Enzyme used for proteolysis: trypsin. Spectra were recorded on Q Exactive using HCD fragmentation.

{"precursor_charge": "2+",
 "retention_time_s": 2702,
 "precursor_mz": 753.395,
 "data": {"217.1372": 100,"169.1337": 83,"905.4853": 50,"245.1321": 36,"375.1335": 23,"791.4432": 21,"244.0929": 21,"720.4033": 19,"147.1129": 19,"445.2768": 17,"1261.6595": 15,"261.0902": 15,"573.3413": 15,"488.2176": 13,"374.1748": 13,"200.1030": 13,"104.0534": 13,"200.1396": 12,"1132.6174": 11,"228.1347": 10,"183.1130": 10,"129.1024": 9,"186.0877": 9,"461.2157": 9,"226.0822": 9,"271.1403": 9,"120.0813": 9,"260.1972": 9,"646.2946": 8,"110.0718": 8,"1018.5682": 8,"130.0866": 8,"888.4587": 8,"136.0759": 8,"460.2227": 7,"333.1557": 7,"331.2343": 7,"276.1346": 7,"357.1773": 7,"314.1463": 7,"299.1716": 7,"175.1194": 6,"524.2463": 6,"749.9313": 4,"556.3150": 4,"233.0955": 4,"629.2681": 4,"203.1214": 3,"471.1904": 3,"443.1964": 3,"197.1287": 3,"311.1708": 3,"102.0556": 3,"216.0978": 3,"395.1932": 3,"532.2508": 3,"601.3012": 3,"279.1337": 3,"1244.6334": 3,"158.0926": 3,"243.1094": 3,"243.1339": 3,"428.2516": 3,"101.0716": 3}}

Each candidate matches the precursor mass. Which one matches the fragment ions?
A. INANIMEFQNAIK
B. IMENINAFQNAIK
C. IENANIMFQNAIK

Which one? B, IMENINAFQNAIK. b and y ions with a match: 8 for A, 15 for B and 8 for C.

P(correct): 0.99
Matched peaks: 147.11 [y(1)+]; 260.20 [y(2)+]; 331.23 [y(3)+]; 445.28 [y(4)+]; 573.34 [y(5)+]; 720.40 [y(6)+]; 791.44 [y(7)+]; 905.49 [y(8)+]; 1018.57 [y(9)+]; 1132.62 [y(10)+]; 1261.66 [y(11)+]; 245.13 [b(2)+]; 374.17 [b(3)+]; 488.22 [b(4)+]; 601.30 [b(5)+]; 129.10 [y(1)-H2O+]; 130.09 [y(1)-NH3+]; 428.25 [y(4)-NH3+]; 556.32 [y(5)-NH3+]; 888.46 [y(8)-NH3+]; 1244.63 [y(11)-NH3+]; 471.19 [b(4)-NH3+]; 217.14 [a(2)+]; 460.22 [a(4)+]; 158.09 [int NA-CO]; 186.09 [int NA]; 200.14 [int NI-CO]; 216.10 [int EN-CO]; 226.08 [int EN-H2O]; 228.13 [int NI]; 233.10 [int ME-CO]; 243.11 [int QN]; 244.09 [int EN]; 261.09 [int ME]; 276.13 [int FQ]; 299.17 [int INA]; 314.15 [int QNA]; 333.16 [int NAF]; 357.18 [int ENI]; 375.13 [int MEN]; 461.22 [int NAFQ]; 101.07 [imm. Q]; 102.06 [imm. E]; 104.05 [imm. M]; 120.08 [imm. F]